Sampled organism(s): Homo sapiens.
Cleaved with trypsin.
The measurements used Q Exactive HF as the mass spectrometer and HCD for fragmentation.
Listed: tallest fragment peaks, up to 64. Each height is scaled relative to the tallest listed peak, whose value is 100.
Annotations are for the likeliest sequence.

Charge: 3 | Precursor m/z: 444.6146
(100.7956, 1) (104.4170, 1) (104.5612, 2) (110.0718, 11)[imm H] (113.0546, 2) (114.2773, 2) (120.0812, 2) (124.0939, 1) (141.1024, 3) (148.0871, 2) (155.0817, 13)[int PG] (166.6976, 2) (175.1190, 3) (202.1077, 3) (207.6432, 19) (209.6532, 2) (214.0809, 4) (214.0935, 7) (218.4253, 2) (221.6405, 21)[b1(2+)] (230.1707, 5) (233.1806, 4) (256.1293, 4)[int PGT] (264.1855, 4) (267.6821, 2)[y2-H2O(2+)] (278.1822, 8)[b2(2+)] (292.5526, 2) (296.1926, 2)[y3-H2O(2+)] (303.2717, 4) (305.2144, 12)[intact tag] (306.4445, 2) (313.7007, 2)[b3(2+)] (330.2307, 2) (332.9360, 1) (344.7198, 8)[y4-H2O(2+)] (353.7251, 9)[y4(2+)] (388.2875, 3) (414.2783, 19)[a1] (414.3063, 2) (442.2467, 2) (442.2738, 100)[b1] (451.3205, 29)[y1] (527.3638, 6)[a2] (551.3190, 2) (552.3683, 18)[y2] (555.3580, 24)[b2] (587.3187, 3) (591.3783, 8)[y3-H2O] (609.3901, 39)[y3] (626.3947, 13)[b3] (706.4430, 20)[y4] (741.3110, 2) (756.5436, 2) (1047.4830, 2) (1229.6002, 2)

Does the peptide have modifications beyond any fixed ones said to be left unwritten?
Yes, modified as follows: a TMTpro tag on the N-terminus and a TMTpro tag on K7.

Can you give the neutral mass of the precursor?
Taking the proton mass 1.00728 off the m/z and then multiplying by 3 gives 1330.822 Da.

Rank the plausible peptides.
(tmtpro)-HLAPGTK(tmtpro) (99%)